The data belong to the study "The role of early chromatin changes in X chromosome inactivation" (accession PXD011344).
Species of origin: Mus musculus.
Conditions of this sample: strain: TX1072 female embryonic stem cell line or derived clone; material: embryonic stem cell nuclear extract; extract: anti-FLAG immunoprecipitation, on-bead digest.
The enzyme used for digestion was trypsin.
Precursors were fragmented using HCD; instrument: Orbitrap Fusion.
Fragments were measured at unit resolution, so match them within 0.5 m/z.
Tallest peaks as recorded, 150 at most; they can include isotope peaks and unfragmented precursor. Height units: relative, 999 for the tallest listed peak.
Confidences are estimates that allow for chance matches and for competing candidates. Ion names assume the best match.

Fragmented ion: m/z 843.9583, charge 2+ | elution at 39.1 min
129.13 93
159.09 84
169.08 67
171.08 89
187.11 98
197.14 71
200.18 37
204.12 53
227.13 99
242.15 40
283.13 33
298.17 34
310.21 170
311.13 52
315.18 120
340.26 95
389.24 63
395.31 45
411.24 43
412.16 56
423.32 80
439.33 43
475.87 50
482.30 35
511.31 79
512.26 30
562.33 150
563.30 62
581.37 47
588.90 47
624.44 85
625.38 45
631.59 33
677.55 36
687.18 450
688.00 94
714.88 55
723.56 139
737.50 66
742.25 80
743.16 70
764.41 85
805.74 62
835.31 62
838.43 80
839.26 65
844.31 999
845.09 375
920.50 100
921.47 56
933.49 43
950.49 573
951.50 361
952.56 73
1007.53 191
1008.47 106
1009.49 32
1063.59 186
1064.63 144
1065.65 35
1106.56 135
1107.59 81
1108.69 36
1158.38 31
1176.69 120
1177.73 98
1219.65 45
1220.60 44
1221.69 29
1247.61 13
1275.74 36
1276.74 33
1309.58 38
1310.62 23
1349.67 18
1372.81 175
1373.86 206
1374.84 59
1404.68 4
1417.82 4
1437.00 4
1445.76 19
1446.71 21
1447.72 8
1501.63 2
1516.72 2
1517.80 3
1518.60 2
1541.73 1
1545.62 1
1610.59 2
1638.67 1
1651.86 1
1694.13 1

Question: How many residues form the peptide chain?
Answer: 16 residues long.

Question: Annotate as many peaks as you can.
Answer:
562.33 y6
950.49 y9
475.87 y9++
1063.59 y10
1176.69 y11
588.90 y11++
1275.74 y12
1372.81 y13
687.18 y13++
187.11 b2
315.18 b3
412.16 b4
511.31 b5
624.44 b6
737.50 b7
129.13 y1-H2O
933.49 y9-NH3
169.08 b2-H2O
298.17 b3-NH3
395.31 b4-NH3
1349.67 b13-NH3
159.09 a2
512.26 b5 M+1
563.30 y6 M+1
625.38 b6 M+1
951.50 y9 M+1
1064.63 y10 M+1
1177.73 y11 M+1
1276.74 y12 M+1

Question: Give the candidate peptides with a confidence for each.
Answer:
1) DAQPVLLPYKPSGSSK - 0.99

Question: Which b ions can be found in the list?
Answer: b2, b3, b4, b5, b6 and b7.

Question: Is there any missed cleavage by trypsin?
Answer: Count: 0.

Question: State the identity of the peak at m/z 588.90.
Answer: The m/z 588.90 peak is y11++, meaning the last 11 residues (LLPYKPSGSSK), charge 2+.